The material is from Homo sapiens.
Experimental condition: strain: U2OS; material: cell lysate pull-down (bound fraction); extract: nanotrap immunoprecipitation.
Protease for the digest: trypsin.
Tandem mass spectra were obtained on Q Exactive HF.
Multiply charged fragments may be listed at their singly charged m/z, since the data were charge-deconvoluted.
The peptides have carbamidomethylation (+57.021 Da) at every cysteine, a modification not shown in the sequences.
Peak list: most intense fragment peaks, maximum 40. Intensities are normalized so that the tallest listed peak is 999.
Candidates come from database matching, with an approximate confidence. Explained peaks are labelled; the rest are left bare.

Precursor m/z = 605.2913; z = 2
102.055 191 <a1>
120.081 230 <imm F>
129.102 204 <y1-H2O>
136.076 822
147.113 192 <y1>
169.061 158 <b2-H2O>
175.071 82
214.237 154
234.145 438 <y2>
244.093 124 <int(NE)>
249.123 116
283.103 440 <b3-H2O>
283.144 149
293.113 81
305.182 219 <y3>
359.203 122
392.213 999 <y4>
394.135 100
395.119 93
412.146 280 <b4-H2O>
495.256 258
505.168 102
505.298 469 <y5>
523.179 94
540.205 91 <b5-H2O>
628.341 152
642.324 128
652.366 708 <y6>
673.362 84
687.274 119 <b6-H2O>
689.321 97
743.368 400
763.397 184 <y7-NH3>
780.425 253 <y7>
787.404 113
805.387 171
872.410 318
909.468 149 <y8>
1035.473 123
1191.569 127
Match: EGNEQFISASK (confident)
Mods: none
Calculated monoisotopic mass: 1208.5673 Da
Precursor error: +0.6 ppm
Cleavages seen: 8 of 10
Protein match: Serine protease 1 (PRSS1, P00760)
Protein's organism: Bos taurus
Neutral mass: 1208.568 Da
Specificity: one end was not made by the enzyme
Stretches of unproven order: E1-N3